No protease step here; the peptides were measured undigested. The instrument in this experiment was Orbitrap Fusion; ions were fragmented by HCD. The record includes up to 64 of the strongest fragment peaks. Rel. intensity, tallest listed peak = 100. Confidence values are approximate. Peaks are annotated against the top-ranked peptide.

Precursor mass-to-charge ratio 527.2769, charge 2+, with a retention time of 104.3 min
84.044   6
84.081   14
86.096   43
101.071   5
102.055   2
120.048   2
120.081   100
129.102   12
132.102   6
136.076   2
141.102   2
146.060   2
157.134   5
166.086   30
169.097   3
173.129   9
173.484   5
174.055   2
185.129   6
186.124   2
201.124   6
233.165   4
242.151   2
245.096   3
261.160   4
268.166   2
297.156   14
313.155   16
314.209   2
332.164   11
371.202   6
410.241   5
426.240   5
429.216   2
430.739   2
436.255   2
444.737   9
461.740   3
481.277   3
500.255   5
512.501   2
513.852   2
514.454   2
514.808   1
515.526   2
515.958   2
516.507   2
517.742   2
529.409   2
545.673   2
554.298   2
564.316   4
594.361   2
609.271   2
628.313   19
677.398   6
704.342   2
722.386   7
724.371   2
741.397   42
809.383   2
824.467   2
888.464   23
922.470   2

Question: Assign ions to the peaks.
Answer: y1 +F = 166.086, y2 +F = 313.155, y3 +L = 426.240, y4 +Q = 554.298, y6 +PA = 722.386, b2 +AL = 185.129, b3 +M[Oxidation] = 332.164, b4 +P = 429.216, b5 +A = 500.255, b6 +Q = 628.313, b7 +L = 741.397, b8 +F = 888.464, b3-CH4SO = 268.166, b5-CH4SO = 436.255, b6-CH4SO = 564.316, b7-CH4SO = 677.398, b7-NH3 = 724.371, b8-CH4SO = 824.467, a2 = 157.134, PA-CO internal = 141.102, PA internal = 169.097, LF-CO internal = 233.165, QL internal = 242.151, M[Oxidation]P internal = 245.096, LF internal = 261.160, PAQ internal = 297.156, PAQL internal = 410.241, imm. Q-NH3 = 84.044, imm. L/I = 86.096, imm. Q = 101.071, imm. F = 120.081

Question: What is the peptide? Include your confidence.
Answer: ALM[Oxidation]PAQLFF (prob. 99%)

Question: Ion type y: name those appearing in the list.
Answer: y1, y2, y3, y4 and y6.

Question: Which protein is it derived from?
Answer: Phosphatidylinositol 3-kinase catalytic subunit type 3 (PIK3C3, Q8NEB9), residues 615 to 623.

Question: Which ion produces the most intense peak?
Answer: Assignment for m/z 120.081: imm. F, i.e. the immonium ion of phenylalanine.